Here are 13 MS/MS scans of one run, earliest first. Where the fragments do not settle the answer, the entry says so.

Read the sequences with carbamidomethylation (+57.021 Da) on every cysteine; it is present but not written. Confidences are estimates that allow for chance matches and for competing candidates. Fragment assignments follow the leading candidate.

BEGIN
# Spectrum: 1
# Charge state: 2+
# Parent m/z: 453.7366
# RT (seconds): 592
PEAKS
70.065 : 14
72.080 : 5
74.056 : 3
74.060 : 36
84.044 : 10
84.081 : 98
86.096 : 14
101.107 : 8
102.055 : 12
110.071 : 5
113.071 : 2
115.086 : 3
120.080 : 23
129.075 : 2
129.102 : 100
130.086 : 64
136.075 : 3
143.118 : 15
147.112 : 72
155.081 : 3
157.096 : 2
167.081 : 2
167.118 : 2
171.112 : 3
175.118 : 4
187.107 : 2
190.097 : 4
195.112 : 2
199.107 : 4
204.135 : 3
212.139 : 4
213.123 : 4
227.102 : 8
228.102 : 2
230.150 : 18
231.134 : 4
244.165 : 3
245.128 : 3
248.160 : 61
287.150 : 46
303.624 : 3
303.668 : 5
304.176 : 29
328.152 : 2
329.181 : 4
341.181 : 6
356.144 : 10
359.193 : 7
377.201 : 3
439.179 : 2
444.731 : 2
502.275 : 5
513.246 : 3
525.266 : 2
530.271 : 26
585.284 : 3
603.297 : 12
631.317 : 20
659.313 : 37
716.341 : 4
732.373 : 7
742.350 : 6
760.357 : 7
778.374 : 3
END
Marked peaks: 147.112 [y(1) +K], 248.160 [y(2) +T], 377.201 [y(3) +E], 603.297 [y(5) +PE], 304.176 [b(2) +FR], 530.271 [b(4) +PE], 659.313 [b(5) +E], 760.357 [b(6) +T], 129.102 [y(1)-18], 130.086 [y(1)-17], 230.150 [y(2)-18], 231.134 [y(2)-17], 359.193 [y(3)-18], 585.284 [y(5)-18], 287.150 [b(2)-17], 513.246 [b(4)-17], 742.350 [b(6)-18], 502.275 [a(4)], 631.317 [a(5)], 444.731 [p-18(2+)], 199.107 [PE-28 internal], 227.102 [PE internal], 356.144 [PEE internal], 70.065 [imm. P], 74.060 [imm. T], 84.044 [imm. E-18], 84.081 [imm. K-17], 101.107 [imm. K], 102.055 [imm. E], 120.080 [imm. F]
Peptide candidates:
#1 FRPEETK | near certain
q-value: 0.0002
From protein: Large ribosomal subunit protein uL2m (MRPL2, Q5T653)
Neutral mass: 905.459 Da

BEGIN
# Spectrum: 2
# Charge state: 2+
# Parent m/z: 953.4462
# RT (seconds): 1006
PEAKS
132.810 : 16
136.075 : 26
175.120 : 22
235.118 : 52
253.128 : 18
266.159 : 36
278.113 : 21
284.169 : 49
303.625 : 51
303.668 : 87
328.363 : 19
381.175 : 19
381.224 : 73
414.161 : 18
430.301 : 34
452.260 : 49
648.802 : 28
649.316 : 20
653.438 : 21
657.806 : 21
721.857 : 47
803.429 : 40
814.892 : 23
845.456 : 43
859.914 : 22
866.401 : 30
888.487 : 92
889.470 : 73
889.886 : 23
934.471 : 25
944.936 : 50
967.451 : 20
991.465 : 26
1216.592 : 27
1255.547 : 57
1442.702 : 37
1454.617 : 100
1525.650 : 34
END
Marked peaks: 284.169 [y(2) +HK], 381.224 [y(3) +P], 452.260 [y(4) +A], 1442.702 [y(12)], 721.857 [y(12)(2+)], 814.892 [y(14)(2+) +GE], 278.113 [b(2) +YN], 1454.617 [b(12)], 1525.650 [b(13) +A], 266.159 [y(2)-18], 944.936 [p-17(2+)], 136.075 [imm. Y]
Peptide candidates:
#1 YNGEPEHIERNDAPHK | very likely
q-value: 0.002
From protein: Delta(14)-sterol reductase LBR (LBR, Q14739)
Neutral mass: 1904.878 Da

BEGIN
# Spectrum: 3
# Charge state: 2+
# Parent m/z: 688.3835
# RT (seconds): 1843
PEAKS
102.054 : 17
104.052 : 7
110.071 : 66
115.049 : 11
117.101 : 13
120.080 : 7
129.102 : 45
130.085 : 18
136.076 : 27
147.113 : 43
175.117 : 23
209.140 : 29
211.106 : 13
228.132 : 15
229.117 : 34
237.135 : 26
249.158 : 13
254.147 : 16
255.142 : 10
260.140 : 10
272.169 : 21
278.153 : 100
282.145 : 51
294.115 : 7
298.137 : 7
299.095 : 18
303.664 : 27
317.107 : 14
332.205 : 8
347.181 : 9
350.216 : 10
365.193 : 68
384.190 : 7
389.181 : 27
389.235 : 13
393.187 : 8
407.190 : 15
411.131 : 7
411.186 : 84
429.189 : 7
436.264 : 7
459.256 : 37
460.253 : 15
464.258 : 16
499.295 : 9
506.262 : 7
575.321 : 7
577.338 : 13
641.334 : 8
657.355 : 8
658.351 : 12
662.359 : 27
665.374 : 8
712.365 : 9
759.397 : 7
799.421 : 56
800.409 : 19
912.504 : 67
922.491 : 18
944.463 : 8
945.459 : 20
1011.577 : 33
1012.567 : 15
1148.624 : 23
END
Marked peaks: 175.117 [y(1) +R], 272.169 [y(2) +P], 499.295 [y(4) +QV], 662.359 [y(5) +Y], 799.421 [y(6) +H], 912.504 [y(7) +I], 1011.577 [y(8) +V], 1148.624 [y(9) +H], 228.132 [b(2) +VQ], 365.193 [b(3) +H], 464.258 [b(4) +V], 577.338 [b(5) +I], 255.142 [y(2)-17], 211.106 [b(2)-17], 347.181 [b(3)-18], 436.264 [a(4)], 350.216 [HVI internal], 110.071 [imm. H], 136.076 [imm. Y]
Peptide candidates:
#1 VQHVIHYQVPR | near certain
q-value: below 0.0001
From protein: ATP-dependent RNA helicase DDX24 (DDX24, Q9GZR7)
Neutral mass: 1374.752 Da
Probably mixed in: GGDSIGETPTPGASK (2+, m/z 687.33): 115.049 [b(2)], 147.113 [y(1)], 317.107 [b(4)], 459.256 [y(5)], 657.355 [y(7)], 944.463 [y(10)]

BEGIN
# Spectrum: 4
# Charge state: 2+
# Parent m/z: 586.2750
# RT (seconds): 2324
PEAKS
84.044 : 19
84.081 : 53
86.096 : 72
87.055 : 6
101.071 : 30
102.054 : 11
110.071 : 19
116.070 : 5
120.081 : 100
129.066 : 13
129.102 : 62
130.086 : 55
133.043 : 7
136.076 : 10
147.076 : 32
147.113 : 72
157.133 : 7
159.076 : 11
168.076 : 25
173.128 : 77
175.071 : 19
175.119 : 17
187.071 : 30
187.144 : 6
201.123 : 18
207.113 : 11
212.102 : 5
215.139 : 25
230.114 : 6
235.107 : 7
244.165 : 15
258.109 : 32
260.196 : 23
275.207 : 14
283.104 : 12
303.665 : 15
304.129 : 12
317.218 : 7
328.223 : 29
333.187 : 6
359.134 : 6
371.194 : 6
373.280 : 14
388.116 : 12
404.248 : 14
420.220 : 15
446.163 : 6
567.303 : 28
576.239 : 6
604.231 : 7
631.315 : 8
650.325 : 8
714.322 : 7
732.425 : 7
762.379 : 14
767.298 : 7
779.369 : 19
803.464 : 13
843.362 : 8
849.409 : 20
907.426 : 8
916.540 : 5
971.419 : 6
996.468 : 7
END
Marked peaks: 175.119 [y(1) +R], 333.187 [y(3) +GT], 420.220 [y(4) +S], 714.322 [y(6) +M(ox)F], 843.362 [y(7) +E], 971.419 [y(8) +Q], 201.123 [b(2) +SL], 650.325 [y(6)-64], 779.369 [y(7)-64], 907.426 [y(8)-64], 173.128 [a(2)], 371.194 [LQE internal], 84.044 [imm. E-18], 86.096 [imm. L/I], 101.071 [imm. Q], 102.054 [imm. E], 120.081 [imm. F]
Peptide candidates:
#1 SLQEM(ox)FSGTR | near certain
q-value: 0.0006
From protein: DNA-directed RNA polymerase, mitochondrial (POLRMT, O00411)
Neutral mass: 1170.535 Da

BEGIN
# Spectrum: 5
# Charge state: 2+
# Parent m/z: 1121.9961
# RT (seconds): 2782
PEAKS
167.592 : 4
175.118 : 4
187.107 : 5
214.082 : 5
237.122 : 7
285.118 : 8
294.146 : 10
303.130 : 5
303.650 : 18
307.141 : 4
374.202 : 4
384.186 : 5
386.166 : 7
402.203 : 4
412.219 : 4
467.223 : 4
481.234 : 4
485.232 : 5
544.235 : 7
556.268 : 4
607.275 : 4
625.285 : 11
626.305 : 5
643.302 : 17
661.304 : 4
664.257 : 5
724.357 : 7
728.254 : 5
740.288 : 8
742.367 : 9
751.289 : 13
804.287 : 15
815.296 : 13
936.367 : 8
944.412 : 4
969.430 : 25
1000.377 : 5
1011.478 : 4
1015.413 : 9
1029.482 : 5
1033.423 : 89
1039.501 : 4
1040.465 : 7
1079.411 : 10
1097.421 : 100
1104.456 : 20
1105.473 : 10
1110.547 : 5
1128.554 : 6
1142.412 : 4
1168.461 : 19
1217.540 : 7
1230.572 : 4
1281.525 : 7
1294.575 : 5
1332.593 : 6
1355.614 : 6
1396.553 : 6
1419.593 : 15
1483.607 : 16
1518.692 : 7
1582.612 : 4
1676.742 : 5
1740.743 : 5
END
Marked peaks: 294.146 [y(2) +M(ox)K], 728.254 [y(6)], 815.296 [y(7) +S], 1000.377 [y(9) +GQ], 1097.421 [y(10) +P], 1168.461 [y(11) +A], 1281.525 [y(12) +L], 1396.553 [y(13) +D], 1483.607 [y(14) +S], 1740.743 [y(17) +GTV], 187.107 [b(2) +VS], 402.203 [b(5) +GSA], 661.304 [b(8) +TGT], 664.257 [y(6)-64], 751.289 [y(7)-64], 936.367 [y(9)-64], 1033.423 [y(10)-64], 1079.411 [y(10)-18], 1104.456 [y(11)-64], 1217.540 [y(12)-64], 1676.742 [y(17)-64], 384.186 [b(5)-18], 485.232 [b(6)-18], 643.302 [b(8)-18], 742.367 [b(9)-18], 1128.554 [b(13)-18], 374.202 [a(5)], 303.130 [SGSA internal]
Peptide candidates:
#1 VSGSATGTVSDLAPGQSGM(ox)DDM(ox)K | near certain
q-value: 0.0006
From protein: Pre-mRNA-splicing factor SYF1 (XAB2, Q9HCS7)
Neutral mass: 2241.978 Da

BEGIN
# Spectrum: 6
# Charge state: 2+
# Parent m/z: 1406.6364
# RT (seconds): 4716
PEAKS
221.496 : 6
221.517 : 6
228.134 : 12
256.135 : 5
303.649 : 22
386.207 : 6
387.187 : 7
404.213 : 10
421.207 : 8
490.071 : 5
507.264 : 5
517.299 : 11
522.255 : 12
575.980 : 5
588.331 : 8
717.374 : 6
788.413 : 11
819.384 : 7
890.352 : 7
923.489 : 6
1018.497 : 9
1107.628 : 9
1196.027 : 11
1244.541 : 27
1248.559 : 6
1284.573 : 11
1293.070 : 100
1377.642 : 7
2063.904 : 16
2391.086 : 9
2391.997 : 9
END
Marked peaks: 404.213 [y(3) +QEK], 517.299 [y(4) +L], 588.331 [y(5) +A], 717.374 [y(6) +E], 788.413 [y(7) +A], 1018.497 [y(9) +TE], 1377.642 [y(12) +ETE], 2063.904 [y(18)], 2391.086 [y(21) +PET], 1196.027 [y(21)(2+)], 1244.541 [y(22)(2+) +P], 1293.070 [y(23)(2+) +P], 228.134 [b(2) +VQ], 386.207 [y(3)-18], 387.187 [y(3)-17], 1284.573 [y(23)-17(2+)], 2391.997 [b(22)-17], 421.207 [PPPE internal], 522.255 [PPPET internal]
Peptide candidates:
#1 VQPPPETPAEEEMETETEAEALQEK | very likely
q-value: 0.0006
From protein: Proline-, glutamic acid- and leucine-rich protein 1 (PELP1, Q8IZL8)
Neutral mass: 2811.258 Da

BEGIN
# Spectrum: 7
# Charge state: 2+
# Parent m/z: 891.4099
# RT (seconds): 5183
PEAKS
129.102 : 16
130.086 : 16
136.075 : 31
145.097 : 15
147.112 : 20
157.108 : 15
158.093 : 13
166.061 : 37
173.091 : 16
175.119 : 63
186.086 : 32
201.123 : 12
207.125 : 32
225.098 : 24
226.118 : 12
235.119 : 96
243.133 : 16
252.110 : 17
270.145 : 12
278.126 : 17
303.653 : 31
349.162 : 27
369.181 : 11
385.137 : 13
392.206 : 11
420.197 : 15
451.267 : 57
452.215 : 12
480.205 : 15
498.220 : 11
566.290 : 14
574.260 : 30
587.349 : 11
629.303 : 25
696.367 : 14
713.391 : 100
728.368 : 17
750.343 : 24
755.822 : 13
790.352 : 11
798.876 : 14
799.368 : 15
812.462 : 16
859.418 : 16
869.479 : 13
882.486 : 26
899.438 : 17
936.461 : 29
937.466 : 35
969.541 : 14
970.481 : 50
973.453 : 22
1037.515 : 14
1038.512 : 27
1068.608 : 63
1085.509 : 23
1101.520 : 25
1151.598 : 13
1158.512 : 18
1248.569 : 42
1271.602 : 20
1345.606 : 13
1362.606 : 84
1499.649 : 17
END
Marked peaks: 175.119 [y(1) +R], 451.267 [y(3) +YL], 566.290 [y(4) +D], 899.438 [y(6) +WF], 970.481 [y(7) +A], 1085.509 [y(8) +D], 1248.569 [y(9) +Y], 1362.606 [y(10) +N], 1499.649 [y(11) +H], 750.343 [y(11)(2+)], 798.876 [y(12)(2+) +P], 186.086 [b(2) +AN], 420.197 [b(4) +PH], 157.108 [y(1)-18], 1345.606 [y(10)-17], 790.352 [y(12)-17(2+)], 158.093 [a(2)], 392.206 [a(4)], 349.162 [NPH internal], 136.075 [imm. Y]
Peptide candidates:
#1 ANPHNYDAWFDYLR | very likely
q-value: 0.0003
From protein: Crooked neck-like protein 1 (CRNKL1, Q9BZJ0)
Neutral mass: 1780.805 Da
Probably mixed in: RTGAIVDVPVGEELLGR (2+, m/z 891.00): 587.349 [y(5)], 713.391 [b(7)], 812.462 [b(8)], 1068.608 [y(10)]

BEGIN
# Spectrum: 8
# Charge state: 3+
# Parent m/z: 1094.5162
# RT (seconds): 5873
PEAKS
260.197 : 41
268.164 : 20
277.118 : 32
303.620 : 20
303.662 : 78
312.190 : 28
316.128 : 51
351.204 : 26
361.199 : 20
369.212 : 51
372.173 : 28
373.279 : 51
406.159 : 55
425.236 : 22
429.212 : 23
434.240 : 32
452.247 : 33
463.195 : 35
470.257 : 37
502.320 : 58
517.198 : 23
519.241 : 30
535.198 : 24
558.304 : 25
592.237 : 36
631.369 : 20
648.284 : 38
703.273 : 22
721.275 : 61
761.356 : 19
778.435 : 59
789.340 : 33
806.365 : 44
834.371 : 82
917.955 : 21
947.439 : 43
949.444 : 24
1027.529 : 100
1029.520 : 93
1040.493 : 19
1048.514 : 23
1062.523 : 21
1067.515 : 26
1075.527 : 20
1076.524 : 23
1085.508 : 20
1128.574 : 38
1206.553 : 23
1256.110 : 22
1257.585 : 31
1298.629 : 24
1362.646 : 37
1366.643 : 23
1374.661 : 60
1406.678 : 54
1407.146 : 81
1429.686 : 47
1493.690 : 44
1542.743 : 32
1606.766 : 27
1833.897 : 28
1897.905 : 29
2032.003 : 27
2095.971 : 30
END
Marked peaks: 361.199 [y(2) +WR], 1027.529 [y(8)], 1128.574 [y(9) +T], 1362.646 [y(11) +SM(ox)], 1493.690 [y(12) +M], 1606.766 [y(13) +I], 1897.905 [y(16) +PGH], 949.444 [y(16)(2+)], 2095.971 [y(18) +PT], 1048.514 [y(18)(2+)], 1406.678 [y(25)(2+)], 312.190 [b(3) +TPI], 369.212 [b(4) +G], 470.257 [b(5) +T], 1085.508 [b(11)], 1257.585 [y(10)-18], 1429.686 [y(12)-64], 1833.897 [y(16)-64], 2032.003 [y(18)-64], 351.204 [b(4)-18], 452.247 [b(5)-18], 1067.515 [b(11)-18], 1366.643 [b(14)-18], 268.164 [PIG internal]
Peptide candidates:
#1 TPIGTPAMNMATPTPGHIMSM(ox)TPEQLQAWR | very likely
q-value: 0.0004
From protein: Splicing factor 3B subunit 1 (SF3B1, O75533)
Neutral mass: 3280.527 Da
Probably mixed in: HPNEICVPM(ox)SVEFEELLK (2+, m/z 1094.02): 260.197 [y(2)], 373.279 [y(3)], 502.320 [y(4)], 778.435 [y(6)], 947.439 [b(8)]

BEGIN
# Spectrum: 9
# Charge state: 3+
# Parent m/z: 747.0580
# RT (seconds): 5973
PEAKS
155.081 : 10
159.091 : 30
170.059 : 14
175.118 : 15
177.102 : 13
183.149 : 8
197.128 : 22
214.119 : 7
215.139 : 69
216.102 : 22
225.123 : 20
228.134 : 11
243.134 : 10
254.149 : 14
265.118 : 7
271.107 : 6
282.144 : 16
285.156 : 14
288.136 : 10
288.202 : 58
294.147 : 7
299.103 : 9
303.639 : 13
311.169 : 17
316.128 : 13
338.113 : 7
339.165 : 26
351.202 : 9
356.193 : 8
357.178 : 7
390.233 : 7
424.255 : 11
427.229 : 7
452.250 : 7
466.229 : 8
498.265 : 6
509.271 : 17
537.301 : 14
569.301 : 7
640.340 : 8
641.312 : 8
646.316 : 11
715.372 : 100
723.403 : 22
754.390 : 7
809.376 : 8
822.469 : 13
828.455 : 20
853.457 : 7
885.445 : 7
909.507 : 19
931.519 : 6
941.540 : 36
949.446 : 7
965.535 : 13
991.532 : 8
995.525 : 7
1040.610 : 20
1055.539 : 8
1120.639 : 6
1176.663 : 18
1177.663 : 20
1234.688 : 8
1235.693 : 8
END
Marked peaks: 175.118 [y(1) +R], 288.202 [y(2) +L], 715.372 [y(6)], 828.455 [y(7) +I], 941.540 [y(8) +L], 1040.610 [y(9) +V], 1177.663 [y(10) +H], 1234.688 [y(11) +G], 885.445 [y(16)(2+)], 243.134 [b(2) +EI], 357.178 [b(4) +GG], 853.457 [y(16)-64(2+)], 225.123 [b(2)-18], 282.144 [b(3)-18], 339.165 [b(4)-18], 452.250 [b(5)-18], 509.271 [b(6)-18], 215.139 [a(2)], 228.134 [IGG internal], 285.156 [GGLG internal], 1235.693 [y(11)+i]
Peptide candidates:
#1 EIGGLGMLSM(ox)GHVLIPQSDLR | toss-up
#2 EIGGLGM(ox)LSMGHVLIPQSDLR | long shot
#3 ELGGLGM(ox)LSMGHVLIPQSDLR | long shot
Neutral mass: 2238.152 Da

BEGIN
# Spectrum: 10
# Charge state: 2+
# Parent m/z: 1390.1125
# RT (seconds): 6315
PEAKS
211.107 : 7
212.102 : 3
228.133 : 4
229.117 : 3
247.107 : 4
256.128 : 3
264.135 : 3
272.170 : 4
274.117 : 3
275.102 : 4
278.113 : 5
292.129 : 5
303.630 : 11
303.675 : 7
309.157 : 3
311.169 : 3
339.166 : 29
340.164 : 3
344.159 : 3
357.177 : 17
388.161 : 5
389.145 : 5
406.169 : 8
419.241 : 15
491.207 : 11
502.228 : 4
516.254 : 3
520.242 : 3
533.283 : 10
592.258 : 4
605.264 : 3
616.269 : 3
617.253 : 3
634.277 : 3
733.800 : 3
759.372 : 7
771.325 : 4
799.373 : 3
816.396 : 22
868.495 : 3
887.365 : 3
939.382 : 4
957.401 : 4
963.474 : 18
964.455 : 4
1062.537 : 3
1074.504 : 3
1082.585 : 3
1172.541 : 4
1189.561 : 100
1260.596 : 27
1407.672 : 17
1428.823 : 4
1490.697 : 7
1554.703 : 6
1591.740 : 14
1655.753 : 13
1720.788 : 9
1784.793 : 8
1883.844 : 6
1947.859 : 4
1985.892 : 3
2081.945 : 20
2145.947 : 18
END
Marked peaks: 419.241 [y(3) +PFR], 533.283 [y(4) +N], 759.372 [y(6) +PE], 816.396 [y(7) +G], 963.474 [y(8) +F], 1189.561 [y(10) +PE], 1260.596 [y(11) +A], 1407.672 [y(12) +F], 1554.703 [y(13) +M(ox)], 1655.753 [y(14) +T], 1784.793 [y(15) +E], 1947.859 [y(16) +Y], 2145.947 [y(18) +PT], 229.117 [b(2) +EV], 357.177 [b(3) +Q], 520.242 [b(4) +Y], 634.277 [b(5) +N], 516.254 [y(4)-17], 799.373 [y(7)-17], 1074.504 [y(9)-18], 1172.541 [y(10)-17], 1490.697 [y(13)-64], 1720.788 [y(15)-64], 2081.945 [y(18)-64], 211.107 [b(2)-18], 339.166 [b(3)-18], 502.228 [b(4)-18], 616.269 [b(5)-18], 617.253 [b(5)-17], 212.102 [NP internal], 228.133 [VQ internal], 264.135 [QY-28 internal], 278.113 [YN internal], 292.129 [QY internal], 406.169 [QYN internal], 592.258 [PTYET internal]
Peptide candidates:
#1 EVQYNPTYETM(ox)FAPEFGPENPFR | near certain
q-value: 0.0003
From protein: Pre-mRNA-processing factor 17 (CDC40, O60508)
Neutral mass: 2778.210 Da

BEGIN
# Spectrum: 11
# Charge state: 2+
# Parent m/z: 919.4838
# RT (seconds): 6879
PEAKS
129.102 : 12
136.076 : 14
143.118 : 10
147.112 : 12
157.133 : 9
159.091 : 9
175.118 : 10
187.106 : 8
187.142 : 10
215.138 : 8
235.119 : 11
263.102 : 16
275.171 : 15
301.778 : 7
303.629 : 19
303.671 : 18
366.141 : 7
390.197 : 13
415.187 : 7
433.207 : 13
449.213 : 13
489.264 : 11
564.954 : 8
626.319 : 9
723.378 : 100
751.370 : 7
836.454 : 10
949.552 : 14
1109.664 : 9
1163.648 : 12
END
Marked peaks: 147.112 [y(1) +K], 275.171 [y(3) +AG], 390.197 [y(4) +D], 489.264 [y(5) +V], 626.319 [y(6) +H], 723.378 [y(7) +P], 836.454 [y(8) +I], 949.552 [y(9) +L], 1163.648 [y(11) +DV], 263.102 [b(2) +FD], 433.207 [b(4) +LG], 129.102 [y(1)-18], 187.106 [y(2)-17], 235.119 [PH internal], 449.213 [PHVD internal]
Peptide candidates:
#1 FDLGLEDVLIPHVDAGK | near certain
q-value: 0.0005
From protein: Mannosyl-oligosaccharide 1,2-alpha-mannosidase IB (MAN1A2, O60476)
Neutral mass: 1836.953 Da

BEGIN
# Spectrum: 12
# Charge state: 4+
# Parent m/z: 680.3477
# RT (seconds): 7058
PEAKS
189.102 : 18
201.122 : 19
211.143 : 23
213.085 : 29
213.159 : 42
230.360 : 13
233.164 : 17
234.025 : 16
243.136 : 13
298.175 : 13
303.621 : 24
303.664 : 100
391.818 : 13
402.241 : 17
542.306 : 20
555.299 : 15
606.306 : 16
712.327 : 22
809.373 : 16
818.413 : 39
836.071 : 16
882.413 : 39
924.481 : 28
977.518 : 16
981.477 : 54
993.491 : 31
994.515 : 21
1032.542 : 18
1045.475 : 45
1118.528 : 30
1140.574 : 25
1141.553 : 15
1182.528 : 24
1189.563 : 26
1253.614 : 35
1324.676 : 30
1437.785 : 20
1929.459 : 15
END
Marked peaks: 606.306 [y(5)], 882.413 [y(7) +FE], 1045.475 [y(8) +Y], 1182.528 [y(9) +H], 1253.614 [y(21)(2+)], 836.071 [y(21)(3+)], 213.159 [b(2) +VL], 924.481 [b(8)], 542.306 [y(5)-64], 818.413 [y(7)-64], 981.477 [y(8)-64]
Peptide candidates:
#1 VLEARPEEPIAFLAHYFENM(ox)GLR | very likely
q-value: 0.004
From protein: Tubulin polyglutamylase complex subunit 1 (TPGS1, Q6ZTW0)
Neutral mass: 2717.362 Da

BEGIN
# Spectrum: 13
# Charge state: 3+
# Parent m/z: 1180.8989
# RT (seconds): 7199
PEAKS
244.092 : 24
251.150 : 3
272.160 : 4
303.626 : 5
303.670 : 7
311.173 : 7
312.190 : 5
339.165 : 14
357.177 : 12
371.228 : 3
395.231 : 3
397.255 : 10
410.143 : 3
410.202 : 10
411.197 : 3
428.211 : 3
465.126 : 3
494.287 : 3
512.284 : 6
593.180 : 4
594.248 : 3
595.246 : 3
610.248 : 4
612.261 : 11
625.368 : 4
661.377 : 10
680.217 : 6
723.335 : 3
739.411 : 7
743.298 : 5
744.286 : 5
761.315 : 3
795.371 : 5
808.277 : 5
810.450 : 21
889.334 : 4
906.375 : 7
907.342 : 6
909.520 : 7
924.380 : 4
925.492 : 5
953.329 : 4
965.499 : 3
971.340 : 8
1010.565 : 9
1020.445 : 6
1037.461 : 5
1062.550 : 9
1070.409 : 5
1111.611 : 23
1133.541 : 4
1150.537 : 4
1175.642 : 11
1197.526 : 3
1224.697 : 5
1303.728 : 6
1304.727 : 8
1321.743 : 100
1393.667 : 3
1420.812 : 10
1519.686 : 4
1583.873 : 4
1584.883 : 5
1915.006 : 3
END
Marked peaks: 397.255 [y(3) +HIK], 512.284 [y(4) +D], 625.368 [y(5) +L], 739.411 [y(6) +N], 810.450 [y(7) +A], 909.520 [y(8) +V], 1010.565 [y(9) +T], 1111.611 [y(10) +T], 1224.697 [y(11) +I], 1321.743 [y(12) +P], 661.377 [y(12)(2+)], 1420.812 [y(13) +V], 1583.873 [y(14) +Y], 244.092 [b(2) +EN], 357.177 [b(3) +L], 428.211 [b(4) +A], 761.315 [b(7) +SDM], 924.380 [b(8) +Y], 1037.461 [b(9) +L], 1150.537 [b(10) +I], 1303.728 [y(12)-18], 1304.727 [y(12)-17], 339.165 [b(3)-18], 410.202 [b(4)-18], 612.261 [b(6)-18], 743.298 [b(7)-18], 744.286 [b(7)-17], 906.375 [b(8)-18], 907.342 [b(8)-17], 1020.445 [b(9)-17], 251.150 [HI internal], 272.160 [LAS internal], 312.190 [PIT internal], 465.126 [M(ox)DSD internal], 1584.883 [y(14)+i]
Peptide candidates:
#1 ENLASDMYLISQM(ox)DSDQYVPITTVANLDHIK | near certain
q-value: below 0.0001
From protein: La-related protein 4B (LARP4B, Q92615)
Neutral mass: 3539.675 Da

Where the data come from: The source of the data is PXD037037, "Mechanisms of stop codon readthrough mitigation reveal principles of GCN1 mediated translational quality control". Species listed for the study: Caenorhabditis elegans and Homo sapiens. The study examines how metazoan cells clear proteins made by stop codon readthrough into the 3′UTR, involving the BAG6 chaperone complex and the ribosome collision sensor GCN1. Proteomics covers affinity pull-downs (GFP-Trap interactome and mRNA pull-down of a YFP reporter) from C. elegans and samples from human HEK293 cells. The digesting enzyme was trypsin. Spectra were recorded on Q Exactive HF using HCD fragmentation.